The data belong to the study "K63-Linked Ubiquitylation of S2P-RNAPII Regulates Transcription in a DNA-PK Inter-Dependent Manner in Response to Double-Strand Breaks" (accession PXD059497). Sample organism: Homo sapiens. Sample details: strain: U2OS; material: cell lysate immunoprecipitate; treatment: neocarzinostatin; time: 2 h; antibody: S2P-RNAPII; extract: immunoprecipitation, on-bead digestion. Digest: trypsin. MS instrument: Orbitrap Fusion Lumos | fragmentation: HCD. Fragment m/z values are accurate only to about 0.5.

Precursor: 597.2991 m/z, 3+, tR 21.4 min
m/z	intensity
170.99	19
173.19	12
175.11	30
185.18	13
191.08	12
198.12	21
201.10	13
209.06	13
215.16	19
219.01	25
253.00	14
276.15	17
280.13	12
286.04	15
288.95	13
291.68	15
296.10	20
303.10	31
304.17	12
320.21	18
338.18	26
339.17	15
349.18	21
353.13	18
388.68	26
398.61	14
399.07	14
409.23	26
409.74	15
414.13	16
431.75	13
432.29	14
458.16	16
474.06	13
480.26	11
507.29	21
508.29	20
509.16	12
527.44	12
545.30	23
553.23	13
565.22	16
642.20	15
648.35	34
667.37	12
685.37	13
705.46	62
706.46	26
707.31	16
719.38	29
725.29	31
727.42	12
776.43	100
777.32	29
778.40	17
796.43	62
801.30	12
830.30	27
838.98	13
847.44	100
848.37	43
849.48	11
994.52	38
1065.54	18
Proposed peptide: LSHAVGC(cam)AFAAC(cam)LERK
Chance of being right: 99%
Close rivals: none found
PTMs: carbamidomethylation on C7 and carbamidomethylation on C12; Precursor mass error: -0.5 ppm; Share of listed intensity explained: 52%; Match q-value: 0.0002; Precursor neutral mass: 1788.875 Da
Fragment ions: {"a2": 173.19, "b2": 201.10, "y2": 303.10, "b3-H2O": 320.21, "b3": 338.18, "y6^2+": 388.68, "b8^2+": 398.61, "b4": 409.23, "y3": 432.29, "a5": 480.26, "y4": 545.30, "b6": 565.22, "y5": 705.46, "y5 M+1": 706.46, "b7": 725.29, "y6": 776.43, "y6 M+1": 777.32, "b8": 796.43, "y15^2+": 838.98, "y7": 847.44, "y7 M+1": 848.37, "y8": 994.52, "y9": 1065.54}